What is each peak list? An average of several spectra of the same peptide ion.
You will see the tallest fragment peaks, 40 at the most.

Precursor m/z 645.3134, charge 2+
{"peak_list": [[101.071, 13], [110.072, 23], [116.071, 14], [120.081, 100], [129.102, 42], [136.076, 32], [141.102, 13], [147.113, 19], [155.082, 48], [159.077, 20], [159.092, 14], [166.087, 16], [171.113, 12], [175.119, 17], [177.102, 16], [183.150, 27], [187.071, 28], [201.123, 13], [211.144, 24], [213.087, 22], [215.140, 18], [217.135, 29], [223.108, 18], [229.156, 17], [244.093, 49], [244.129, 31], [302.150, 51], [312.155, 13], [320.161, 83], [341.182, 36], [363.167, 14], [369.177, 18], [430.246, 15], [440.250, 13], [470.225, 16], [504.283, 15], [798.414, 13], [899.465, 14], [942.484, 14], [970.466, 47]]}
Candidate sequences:
1. LPDMREVEPGF (prob. 0.90)
Theoretical neutral mass: 1288.6122 Da
Share of listed intensity explained: 38%
Backbone bonds with an ion: 4 of 10
Source protein: Cytochrome c-type protein NapC (napC, P0ABL5)
Order not fixed by the main ion series: L1-P2, D3-E8
Fragment ions: 120.08 = imm(F) | 166.09 = y1 | 183.15 = a2 | 211.14 = b2 | 223.11 = y2 | 302.15 = y3-H2O | 320.16 = y3 | 363.17 = b6-NH3 2+ | 942.48 = a8 | 970.47 = b8

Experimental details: Species: Escherichia coli. The data were collected using HCD fragmentation.